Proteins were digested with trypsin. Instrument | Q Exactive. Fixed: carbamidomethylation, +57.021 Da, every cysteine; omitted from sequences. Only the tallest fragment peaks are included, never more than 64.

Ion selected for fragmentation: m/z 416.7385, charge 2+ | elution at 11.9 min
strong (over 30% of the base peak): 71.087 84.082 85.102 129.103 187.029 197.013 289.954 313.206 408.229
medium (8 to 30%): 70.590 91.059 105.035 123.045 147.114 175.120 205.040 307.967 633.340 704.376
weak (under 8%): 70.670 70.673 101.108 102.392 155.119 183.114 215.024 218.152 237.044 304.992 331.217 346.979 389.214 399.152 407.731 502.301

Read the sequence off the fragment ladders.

A precursor at m/z 416.7385 with charge 2+ means a neutral mass of 831.462 Da.

y series | from C-terminus | start H2O + H+ (19.018):
y1 147.114: +128.096 = K
y2 218.152: +71.038 = A
y4 389.214: +171.062 = a gap that may be G + N (this step gives no order)
y5 502.301: +113.087 = L/I
y6 633.340: +131.039 = M
y7 704.376: +71.036 = A
Going from the last y ion to the whole peptide (MH+): 128.09 = K

Putting the steps together: KAML(171.062 Da)AK. This is not a full sequence. L is written for L/I.

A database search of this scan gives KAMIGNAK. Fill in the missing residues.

GN weighs 171.064, for the gap of 171.062.
The whole peptide comes to 831.464 Da, against 831.462 measured.

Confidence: 99%
Fragment assignments: 84.08 = immonium K-NH3, 101.11 = a1, 129.10 = y1-H2O, 147.11 = y1, 183.11 = b2-NH3, 218.15 = y2, 389.21 = y4, 407.73 = precursor-H2O^2, 408.23 = precursor-NH3^2, 502.30 = y5, 633.34 = y6, 704.38 = y7